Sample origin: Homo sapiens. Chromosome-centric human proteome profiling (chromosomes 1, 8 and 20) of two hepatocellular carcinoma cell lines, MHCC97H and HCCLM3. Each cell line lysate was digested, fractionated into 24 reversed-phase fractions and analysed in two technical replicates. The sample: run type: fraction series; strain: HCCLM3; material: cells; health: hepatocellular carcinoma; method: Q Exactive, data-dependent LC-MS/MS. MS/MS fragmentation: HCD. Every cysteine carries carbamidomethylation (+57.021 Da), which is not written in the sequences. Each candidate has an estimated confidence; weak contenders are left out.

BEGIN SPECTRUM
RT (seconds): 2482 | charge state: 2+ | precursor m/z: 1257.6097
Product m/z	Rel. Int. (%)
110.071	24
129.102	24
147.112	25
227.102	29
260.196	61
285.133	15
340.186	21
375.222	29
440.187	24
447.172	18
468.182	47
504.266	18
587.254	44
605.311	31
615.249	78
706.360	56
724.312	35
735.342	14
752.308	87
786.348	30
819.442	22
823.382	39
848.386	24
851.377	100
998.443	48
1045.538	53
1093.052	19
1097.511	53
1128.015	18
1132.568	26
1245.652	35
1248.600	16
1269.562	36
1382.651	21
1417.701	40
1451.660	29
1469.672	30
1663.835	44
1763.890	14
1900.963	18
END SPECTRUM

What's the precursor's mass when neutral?
Applying (m/z − 1.00728) × 2 yields 2513.205 Da.

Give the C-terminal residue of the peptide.
K, that is, lysine.

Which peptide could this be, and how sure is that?
SQDHFHVFVGDLSPEITTEDIK
Estimated probability: 0.99

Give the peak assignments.
imm(H) 110.071, y1-H2O 129.102, y1 147.112, internal PE 227.102, y2 260.196, internal HF 285.133, internal PEI 340.186, y3 375.222, a4 440.187, internal TTED 447.172, b4 468.182, y4 504.266, a5 587.254, y5 605.311, b5 615.249, y6 706.360, a6 724.312, b13^2 735.342, b6 752.308, y7 819.442, a7 823.382, b15^2 848.386, b7 851.377, b8 998.443, y9 1045.538, b9 1097.511, b20^2 1128.015, y10 1132.568, y11 1245.652, precursor-H2O^2 1248.600, b11 1269.562, b12 1382.651, y13 1417.701, b13-H2O 1451.660, b13 1469.672, y15 1663.835

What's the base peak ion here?
The ion at m/z 851.377 is b7, corresponding to the first 7 residues (SQDHFHV), charge 1+.

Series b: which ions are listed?
b4, b5, b6, b7, b8, b9, b11, b12, b13, b15 and b20.

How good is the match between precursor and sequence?
From the calculated m/z, 1257.6110, an error of -1.0 ppm follows.